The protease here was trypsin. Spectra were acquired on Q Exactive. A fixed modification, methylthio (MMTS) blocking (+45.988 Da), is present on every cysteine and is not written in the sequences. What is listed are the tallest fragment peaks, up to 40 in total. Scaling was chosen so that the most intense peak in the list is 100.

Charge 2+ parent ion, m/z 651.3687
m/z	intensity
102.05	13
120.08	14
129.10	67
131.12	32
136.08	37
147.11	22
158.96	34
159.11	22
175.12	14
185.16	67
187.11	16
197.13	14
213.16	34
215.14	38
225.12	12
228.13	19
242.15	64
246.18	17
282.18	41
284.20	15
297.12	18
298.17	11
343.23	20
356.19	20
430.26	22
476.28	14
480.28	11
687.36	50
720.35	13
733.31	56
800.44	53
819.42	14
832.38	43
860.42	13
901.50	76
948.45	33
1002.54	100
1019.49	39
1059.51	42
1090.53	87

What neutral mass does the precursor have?
By the relation M = (m/z − 1.00728) × 2, M is 1300.723 Da.

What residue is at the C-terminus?
Lysine, K.

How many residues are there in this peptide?
Number of residues: 12.

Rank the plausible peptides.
{"VSLTTIEQSPVK": "99%"}

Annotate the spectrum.
* 102.05 = imm(E)
* 129.10 = y1-H2O
* 147.11 = y1
* 159.11 = a2
* 187.11 = b2
* 246.18 = y2
* 282.18 = b3-H2O
* 343.23 = y3
* 430.26 = y4
* 687.36 = y6
* 800.44 = y7
* 901.50 = y8
* 1002.54 = y9
Likely interfering peptide: VIAAEVEDITSR [z=2] - y1 175.12, b2 213.16, b3 284.20, y4 476.28, y6 720.35, y8 948.45, y9 1019.49, y10 1090.53